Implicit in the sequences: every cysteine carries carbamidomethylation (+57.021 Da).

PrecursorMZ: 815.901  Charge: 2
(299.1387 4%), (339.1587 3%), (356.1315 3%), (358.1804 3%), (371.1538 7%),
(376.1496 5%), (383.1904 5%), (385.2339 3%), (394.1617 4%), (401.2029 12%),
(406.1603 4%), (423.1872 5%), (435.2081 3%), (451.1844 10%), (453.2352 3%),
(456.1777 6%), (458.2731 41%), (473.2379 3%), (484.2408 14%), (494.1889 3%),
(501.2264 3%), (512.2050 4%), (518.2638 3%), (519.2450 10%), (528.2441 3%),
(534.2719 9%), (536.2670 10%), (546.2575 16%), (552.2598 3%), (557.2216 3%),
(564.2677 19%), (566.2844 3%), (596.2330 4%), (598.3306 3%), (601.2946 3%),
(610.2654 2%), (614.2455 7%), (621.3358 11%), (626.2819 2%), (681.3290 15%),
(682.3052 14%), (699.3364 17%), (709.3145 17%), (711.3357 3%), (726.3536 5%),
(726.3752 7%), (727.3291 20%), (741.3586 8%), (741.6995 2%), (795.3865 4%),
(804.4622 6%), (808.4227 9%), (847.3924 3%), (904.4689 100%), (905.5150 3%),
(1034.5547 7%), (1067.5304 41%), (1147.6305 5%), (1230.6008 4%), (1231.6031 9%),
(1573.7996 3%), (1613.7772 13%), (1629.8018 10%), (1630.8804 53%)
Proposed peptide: LGTEYYPWYPSVR - 0.90
Calculated monoisotopic mass: 1629.7827 Da | Backbone bonds with an ion: 5 of 12 | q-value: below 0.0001 | Source protein: Protein FlbA (flbA, P21296) | Location: 557-569 | Organism: Caulobacter vibrioides | Measured neutral mass: 1629.787 Da | Order not shown by the fragments: L1-E4, P7-W8, P10-R13
Fragment matches: 376.1496 = int. TEY-H2O | 383.1904 = b4-H2O | 394.1617 = int. TEY | 401.2029 = b4 | 451.1844 = int. GTEY | 456.1777 = int. EYY | 458.2731 = y4 | 534.2719 = y8^2 | 546.2575 = b5-H2O | 557.2216 = int. TEYY | 564.2677 = b5 | 610.2654 = int. YYPW | 621.3358 = y5 | 699.3364 = a6 | 709.3145 = b6-H2O | 727.3291 = b6 | 904.4689 = y7 | 1067.5304 = y8 | 1230.6008 = y9

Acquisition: The sample under study is from Caulobacter vibrioides NA1000. Sample details: strain: NA1000; material: whole cells. Enzyme: trypsin. MS used: timsTOF Pro.